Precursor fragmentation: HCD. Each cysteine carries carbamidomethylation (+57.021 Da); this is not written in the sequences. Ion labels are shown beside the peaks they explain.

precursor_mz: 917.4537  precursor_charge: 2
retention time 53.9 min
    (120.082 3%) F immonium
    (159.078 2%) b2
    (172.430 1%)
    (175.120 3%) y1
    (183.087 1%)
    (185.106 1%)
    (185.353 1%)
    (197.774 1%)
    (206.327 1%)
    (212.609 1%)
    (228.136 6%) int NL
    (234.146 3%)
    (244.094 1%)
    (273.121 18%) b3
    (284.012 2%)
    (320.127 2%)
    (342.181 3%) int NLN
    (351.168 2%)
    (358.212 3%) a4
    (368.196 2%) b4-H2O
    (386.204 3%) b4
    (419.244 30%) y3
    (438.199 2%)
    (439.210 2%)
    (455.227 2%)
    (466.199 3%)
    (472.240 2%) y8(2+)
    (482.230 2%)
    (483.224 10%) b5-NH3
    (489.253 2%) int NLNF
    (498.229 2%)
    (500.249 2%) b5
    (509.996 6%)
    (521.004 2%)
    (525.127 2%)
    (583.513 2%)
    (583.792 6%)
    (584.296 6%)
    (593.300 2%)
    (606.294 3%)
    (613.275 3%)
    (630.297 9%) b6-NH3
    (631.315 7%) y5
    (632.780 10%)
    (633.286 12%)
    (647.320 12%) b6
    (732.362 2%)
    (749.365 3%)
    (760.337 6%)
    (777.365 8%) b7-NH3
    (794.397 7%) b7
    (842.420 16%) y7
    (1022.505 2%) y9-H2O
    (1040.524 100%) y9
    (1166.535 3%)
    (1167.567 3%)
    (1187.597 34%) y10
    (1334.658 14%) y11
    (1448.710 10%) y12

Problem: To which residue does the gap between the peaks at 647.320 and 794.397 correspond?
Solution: gap=147.077; residue=phenylalanine (F); residue mass=147.068

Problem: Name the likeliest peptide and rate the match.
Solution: SANLNFFPTPNPDPFR
Probability: 0.99

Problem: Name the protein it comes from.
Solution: Disabled homolog 2 (DAB2, P98082), residues 281 to 296.